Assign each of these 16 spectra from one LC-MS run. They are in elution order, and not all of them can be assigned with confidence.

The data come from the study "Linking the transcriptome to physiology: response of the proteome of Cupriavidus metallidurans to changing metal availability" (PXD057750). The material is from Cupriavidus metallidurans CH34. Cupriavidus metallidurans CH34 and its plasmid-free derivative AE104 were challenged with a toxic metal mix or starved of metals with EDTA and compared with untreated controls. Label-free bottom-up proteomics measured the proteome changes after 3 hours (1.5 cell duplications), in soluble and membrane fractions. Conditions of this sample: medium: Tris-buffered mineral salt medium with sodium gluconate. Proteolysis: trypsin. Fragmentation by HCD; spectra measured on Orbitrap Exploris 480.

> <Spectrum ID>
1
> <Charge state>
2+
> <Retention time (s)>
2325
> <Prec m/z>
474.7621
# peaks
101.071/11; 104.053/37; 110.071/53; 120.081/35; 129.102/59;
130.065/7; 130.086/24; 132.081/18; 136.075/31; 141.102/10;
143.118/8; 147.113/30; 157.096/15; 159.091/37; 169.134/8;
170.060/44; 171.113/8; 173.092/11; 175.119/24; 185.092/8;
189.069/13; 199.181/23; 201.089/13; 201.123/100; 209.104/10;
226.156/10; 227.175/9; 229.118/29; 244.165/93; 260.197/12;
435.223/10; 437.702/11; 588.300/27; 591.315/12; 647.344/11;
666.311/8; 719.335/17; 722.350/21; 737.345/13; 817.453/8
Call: ILMGVSGSGK
Match confidence: 0.80
Interpreted peaks: y1-H2O (129.102); immonium M (104.053); y1 (147.113); y1-NH3 (130.086); a2 (199.181); y8 (722.350); y7 (591.315); y5 (435.223); b2 (227.175)

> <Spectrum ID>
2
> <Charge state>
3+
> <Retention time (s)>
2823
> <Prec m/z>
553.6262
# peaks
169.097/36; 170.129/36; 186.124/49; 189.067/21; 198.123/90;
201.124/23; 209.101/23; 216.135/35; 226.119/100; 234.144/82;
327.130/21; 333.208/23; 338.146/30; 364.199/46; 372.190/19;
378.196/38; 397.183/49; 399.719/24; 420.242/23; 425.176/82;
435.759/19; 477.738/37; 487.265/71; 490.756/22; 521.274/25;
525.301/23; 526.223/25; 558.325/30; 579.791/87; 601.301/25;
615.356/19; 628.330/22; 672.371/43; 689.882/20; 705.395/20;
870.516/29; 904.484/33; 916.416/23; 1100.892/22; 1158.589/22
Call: GK(cam)EVFHAQFGPAVSK
Match confidence: 0.50
Runners-up: GKE(cam)VFHAQFGPAVSK [0.15]
Same sequence; the site is what is uncertain.
Interpreted peaks for the first candidate: b2-NH3 (226.119); b10^2+ (579.791); y2 (234.144); b6^2+ (378.196); b8^2+ (477.738); y2-H2O (216.135); y9 (904.484); y6 (558.325); y10^2+ (521.274); b5-NH3 (601.301); y3 (333.208); b10 (1158.589); y7 (705.395); b3 (372.190)

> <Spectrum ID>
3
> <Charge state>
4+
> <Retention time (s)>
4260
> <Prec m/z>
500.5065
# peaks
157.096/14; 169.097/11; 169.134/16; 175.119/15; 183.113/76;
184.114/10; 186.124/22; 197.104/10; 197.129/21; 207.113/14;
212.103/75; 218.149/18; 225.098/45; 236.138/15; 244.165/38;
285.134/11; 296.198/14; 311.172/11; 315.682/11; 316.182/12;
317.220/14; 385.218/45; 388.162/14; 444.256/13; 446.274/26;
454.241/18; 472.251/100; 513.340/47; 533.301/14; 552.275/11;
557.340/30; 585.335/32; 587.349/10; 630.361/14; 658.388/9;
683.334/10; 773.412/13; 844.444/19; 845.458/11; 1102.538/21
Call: (pyro)-EVLSHYQAYEFHPVVAK
Match confidence: 0.30
Interpreted peaks: a2 (183.113); y5 (513.340); y2 (218.149); a3 (296.198); y3 (317.220); a2 isotope (184.114)

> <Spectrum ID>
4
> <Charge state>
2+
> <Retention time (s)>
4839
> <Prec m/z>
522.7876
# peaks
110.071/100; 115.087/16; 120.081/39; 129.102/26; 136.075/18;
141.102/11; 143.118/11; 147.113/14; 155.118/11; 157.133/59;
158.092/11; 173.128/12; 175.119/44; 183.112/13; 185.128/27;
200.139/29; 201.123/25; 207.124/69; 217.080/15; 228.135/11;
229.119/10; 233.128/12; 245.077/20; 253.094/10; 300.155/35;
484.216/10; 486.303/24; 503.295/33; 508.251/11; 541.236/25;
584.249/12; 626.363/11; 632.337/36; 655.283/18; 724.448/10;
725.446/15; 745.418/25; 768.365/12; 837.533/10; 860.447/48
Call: ALDLESLAGR
Match confidence: 0.99
Interpreted peaks: a2 (157.133); y8 (860.447); y1 (175.119); y6 (632.337); b3 (300.155); y5 (503.295); b2 (185.128); y7 (745.418); y1-NH3 (158.092)

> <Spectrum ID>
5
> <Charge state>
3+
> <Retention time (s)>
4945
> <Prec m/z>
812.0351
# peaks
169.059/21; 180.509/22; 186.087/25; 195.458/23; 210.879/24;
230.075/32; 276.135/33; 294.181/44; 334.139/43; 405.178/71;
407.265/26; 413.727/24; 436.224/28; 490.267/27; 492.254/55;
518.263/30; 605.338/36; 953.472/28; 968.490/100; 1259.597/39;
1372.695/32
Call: GQN(deam)NVQGSC(cam)DIGSFPHELPGYR via the M+1 peak
Match confidence: 0.40
Runners-up: GQNN(deam)VQGSC(cam)DIGSFPHELPGYR via the M+1 peak [0.40]; GQNNVQ(deam)GSC(cam)DIGSFPHELPGYR via the M+1 peak [0.10]
Interpreted peaks for the first candidate: y8 (968.490); y4 (492.254); y5 (605.338); y12 (1372.695); int. N(deam)N (230.075); y7^2+ (436.224); b2 (186.087); b2-NH3 (169.059)

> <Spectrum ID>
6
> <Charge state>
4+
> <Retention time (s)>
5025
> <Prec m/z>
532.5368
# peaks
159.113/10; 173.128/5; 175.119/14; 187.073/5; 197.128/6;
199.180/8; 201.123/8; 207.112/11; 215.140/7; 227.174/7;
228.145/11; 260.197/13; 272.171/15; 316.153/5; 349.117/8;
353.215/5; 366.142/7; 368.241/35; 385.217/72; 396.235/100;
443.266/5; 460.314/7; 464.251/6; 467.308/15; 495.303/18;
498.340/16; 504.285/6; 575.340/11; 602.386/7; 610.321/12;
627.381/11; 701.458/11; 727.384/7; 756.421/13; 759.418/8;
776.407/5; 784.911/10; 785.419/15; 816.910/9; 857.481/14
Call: RAPAVN(deam)GTM(ox)RPEAALDSLLK
Match confidence: 0.80
Interpreted peaks: b4 (396.235); a4 (368.241); b5 (495.303); a5 (467.308); y2 (260.197); b2 (228.145); y5 (575.340); y15^2+ (816.910); y4 (460.314); int. LDS (316.153)

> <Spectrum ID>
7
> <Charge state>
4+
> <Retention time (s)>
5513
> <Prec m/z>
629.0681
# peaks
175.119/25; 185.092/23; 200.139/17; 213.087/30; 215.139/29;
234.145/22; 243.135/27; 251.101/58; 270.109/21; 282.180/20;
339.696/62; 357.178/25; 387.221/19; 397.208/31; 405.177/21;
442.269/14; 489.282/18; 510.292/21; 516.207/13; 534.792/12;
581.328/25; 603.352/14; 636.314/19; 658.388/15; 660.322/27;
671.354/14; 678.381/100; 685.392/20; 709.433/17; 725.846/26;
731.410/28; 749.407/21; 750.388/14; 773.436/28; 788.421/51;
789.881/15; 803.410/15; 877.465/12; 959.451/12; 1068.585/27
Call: AAPDGYTILIHHN(deam)GMATAPALYSK
Match confidence: 0.90
Interpreted peaks: y6 (678.381); y6^2+ (339.696); y3 (397.208); y7-H2O (731.410); y5 (581.328); y2 (234.145); y4 (510.292); int. PDG (270.109); int. PAL (282.180)

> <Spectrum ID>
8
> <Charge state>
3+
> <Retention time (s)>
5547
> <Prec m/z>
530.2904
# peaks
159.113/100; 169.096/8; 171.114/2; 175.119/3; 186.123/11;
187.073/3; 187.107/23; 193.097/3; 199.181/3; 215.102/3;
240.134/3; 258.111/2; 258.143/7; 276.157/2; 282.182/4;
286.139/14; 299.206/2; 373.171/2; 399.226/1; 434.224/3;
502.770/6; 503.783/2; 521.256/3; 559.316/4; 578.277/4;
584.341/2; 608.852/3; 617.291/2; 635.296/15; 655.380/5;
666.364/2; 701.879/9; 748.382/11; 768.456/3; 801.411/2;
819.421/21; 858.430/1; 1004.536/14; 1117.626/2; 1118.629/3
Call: SVADVIK(cam)ALGGSGTEK
Match confidence: 0.90
Interpreted peaks: a2 (159.113); b2 (187.107); y9 (819.421); y7 (635.296); int. VAD (286.139); y10 (1004.536); y8 (748.382); y14^2+ (701.879); b2-H2O (169.096); b3 (258.143); y10^2+ (502.770); y11^2+ (559.316); y6 (578.277); b3-H2O (240.134); y4 (434.224); y12^2+ (608.852); int. AD (187.073); int. DV (215.102); y5 (521.256); y2 (276.157); y9-H2O (801.411); y13^2+ (666.364); int. IK(cam) (299.206); int. VA (171.114); y7-H2O (617.291); y11 (1117.626); b4 (373.171); int. ADVI (399.226)

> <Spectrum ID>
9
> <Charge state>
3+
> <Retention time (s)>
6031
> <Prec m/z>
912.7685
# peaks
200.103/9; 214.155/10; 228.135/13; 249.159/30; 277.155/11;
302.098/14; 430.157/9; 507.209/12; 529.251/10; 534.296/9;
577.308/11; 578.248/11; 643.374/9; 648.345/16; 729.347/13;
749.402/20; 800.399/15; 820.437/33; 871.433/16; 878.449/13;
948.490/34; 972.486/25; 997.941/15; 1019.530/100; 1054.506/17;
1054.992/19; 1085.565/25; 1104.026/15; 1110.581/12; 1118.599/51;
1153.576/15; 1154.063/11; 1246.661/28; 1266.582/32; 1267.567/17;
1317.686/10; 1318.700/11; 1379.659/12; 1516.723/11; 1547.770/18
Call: DSVGAVVLGEYEHISEGDTVK(cm)C(cam)TGR
Match confidence: 0.35
Interpreted peaks: y18^2+ (1054.992); y11 (1267.567); y20^2+ (1154.063); b6 (529.251)

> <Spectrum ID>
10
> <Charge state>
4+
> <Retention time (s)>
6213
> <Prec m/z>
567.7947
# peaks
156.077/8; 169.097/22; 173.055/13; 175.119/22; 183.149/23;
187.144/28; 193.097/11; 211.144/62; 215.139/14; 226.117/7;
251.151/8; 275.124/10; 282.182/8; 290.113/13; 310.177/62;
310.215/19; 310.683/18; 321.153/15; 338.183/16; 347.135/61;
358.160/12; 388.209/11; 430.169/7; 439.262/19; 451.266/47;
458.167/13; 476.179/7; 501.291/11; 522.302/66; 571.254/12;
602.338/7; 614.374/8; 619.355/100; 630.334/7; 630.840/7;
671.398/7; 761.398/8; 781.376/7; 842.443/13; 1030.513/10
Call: GDGYT(-h2o)ILIHHIGMSTAPALYR
Match confidence: 0.35
Interpreted peaks: y5 (619.355); y4 (522.302); y5^2+ (310.177); y3 (451.266); int. AP (169.097); y1 (175.119); int. T(-h2o)IL (310.215); y2 (338.183); y2-NH3 (321.153); b2 (173.055); b5-H2O (458.167); b6-H2O (571.254); int. LIHH (501.291); int. IHH (388.209); int. HH (275.124); int. IH (251.151); int. PAL (282.182); b12^2+ isotope (630.840); b12^2+ (630.334); b5 (476.179)

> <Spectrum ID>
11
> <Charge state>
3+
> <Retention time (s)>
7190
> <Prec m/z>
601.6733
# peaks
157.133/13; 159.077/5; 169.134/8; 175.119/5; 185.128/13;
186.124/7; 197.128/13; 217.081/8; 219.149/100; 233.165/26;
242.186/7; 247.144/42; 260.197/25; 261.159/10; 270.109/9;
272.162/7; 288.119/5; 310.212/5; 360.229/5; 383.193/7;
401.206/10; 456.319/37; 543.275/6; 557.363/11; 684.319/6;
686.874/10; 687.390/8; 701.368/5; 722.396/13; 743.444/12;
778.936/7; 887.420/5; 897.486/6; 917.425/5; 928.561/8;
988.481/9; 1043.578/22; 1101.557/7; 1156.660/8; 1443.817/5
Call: VFLASEINK(cm)WTPVIK
Match confidence: 0.75
Interpreted peaks: a2 (219.149); b2 (247.144); y4 (456.319); int. FL-CO (233.165); y2 (260.197); y8 (1043.578); y12^2+ (722.396); int. PV (197.128); int. LA-CO (157.133); int. LA (185.128); y6 (743.444); y5 (557.363); y11^2+ (686.874); int. LASE (401.206); int. FL (261.159); int. ASE-H2O (270.109); int. SE (217.081); int. PV-CO (169.134); y9 (1156.660); y2-H2O (242.186); int. LAS (272.162); y13^2+ (778.936); int. EINK(cm) (543.275); int. PVI (310.212); b3 (360.229); int. ASE (288.119); int. AS (159.077)

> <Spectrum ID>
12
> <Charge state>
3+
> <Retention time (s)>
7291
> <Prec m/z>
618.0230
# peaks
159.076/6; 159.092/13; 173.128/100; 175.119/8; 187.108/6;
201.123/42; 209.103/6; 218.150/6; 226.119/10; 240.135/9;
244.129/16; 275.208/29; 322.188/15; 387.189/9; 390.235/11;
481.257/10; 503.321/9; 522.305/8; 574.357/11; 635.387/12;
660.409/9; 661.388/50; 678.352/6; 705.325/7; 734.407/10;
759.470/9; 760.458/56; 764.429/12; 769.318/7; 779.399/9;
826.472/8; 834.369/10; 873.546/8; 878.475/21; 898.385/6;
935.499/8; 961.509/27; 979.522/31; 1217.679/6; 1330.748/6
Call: TVLAHLENTIVSALN(deam)KK
Match confidence: 0.95
Interpreted peaks: a2 (173.128); y7 (760.458); y6 (661.388); b2 (201.123); b9 (979.522); y2 (275.208); b9-H2O (961.509); b8 (878.475); int. N(deam)K (244.129); y6-H2O^2+ (322.188); b7 (764.429); b6 (635.387); y5 (574.357); y3 (390.235); b9-H2O^2+ (481.257); y13^2+ (734.407); int. SALN(deam) (387.189); y4 (503.321); y8 (873.546); b5 (522.305); y15^2+ (826.472); y11 (1217.679); y12 (1330.748); int. SA (159.076); y3-NH3^2+ (187.108); int. AH (209.103)

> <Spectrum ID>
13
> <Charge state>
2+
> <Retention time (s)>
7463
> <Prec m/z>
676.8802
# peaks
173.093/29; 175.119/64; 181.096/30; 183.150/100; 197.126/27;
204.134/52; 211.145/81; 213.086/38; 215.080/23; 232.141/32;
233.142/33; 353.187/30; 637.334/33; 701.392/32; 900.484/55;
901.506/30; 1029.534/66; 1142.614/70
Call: PLLEQAVQLGER
Match confidence: 0.90
Interpreted peaks: a2 (183.150); b2 (211.145); y10 (1142.614); y9 (1029.534); y1 (175.119); y8 (900.484); y6 (701.392)

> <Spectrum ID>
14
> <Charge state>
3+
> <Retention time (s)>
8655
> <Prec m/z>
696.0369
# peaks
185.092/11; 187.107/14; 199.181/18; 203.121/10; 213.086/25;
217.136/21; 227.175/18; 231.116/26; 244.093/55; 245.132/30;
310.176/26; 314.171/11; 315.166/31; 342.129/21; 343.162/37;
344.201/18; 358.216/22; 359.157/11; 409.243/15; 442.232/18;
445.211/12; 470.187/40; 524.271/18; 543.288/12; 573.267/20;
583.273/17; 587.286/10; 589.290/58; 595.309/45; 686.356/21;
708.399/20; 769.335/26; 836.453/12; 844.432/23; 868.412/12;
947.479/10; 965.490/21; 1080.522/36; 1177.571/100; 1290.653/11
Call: no reliable match

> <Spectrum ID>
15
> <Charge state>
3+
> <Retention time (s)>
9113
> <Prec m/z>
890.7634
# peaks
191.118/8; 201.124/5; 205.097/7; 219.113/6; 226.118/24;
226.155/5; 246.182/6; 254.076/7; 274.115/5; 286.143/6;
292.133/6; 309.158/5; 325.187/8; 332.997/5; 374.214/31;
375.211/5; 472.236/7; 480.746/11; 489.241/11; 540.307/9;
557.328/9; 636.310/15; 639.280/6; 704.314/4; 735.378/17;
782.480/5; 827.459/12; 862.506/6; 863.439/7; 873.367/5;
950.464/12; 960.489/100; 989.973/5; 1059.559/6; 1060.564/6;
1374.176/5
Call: FAFGDTPTLIDC(cam)C(cam)LVPQVFN(deam)AQR
Match confidence: 0.90
Interpreted peaks: y8 (960.489); y3 (374.214); int. PQ (226.118); y6 (735.378); y5 (636.310); b9 (950.464); y4 (489.241); y8^2+ (480.746); int. PTLID (540.307); int. VPQ (325.187); a2 (191.118); y8-NH3^2+ (472.236); int. FG (205.097); y7 (863.439); y9 isotope (1060.564); y9 (1059.559); b2 (219.113); b6 (639.280)

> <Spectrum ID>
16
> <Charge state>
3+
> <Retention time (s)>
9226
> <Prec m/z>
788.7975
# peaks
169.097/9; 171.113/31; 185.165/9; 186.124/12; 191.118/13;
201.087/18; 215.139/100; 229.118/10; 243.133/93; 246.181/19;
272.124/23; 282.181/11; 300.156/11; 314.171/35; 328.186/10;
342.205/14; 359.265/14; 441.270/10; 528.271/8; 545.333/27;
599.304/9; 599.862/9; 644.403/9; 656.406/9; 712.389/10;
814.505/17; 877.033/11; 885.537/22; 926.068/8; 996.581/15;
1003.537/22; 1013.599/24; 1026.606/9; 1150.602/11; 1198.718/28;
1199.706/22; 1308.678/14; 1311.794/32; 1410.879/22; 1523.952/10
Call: LEAAEVDLLVLK(cam)QAGLVGELVK
Match confidence: 0.90
Interpreted peaks: a2 (215.139); b2 (243.133); b3 (314.171); y12 (1311.794); int. GL (171.113); y11 (1198.718); y5 (545.333); y10 (1013.599); int. EAA (272.124); y13 (1410.879); y9 (885.537); y2 (246.181); int. EA (201.087); y8 (814.505); y10-NH3 (996.581); y3 (359.265); int. DLL (342.205); int. AEV (300.156); int. VDLL (441.270); int. VDL (328.186); y14 (1523.952); int. EV (229.118); y6 (644.403); y12^2+ (656.406); y11^2+ (599.862); y17^2+ (926.068)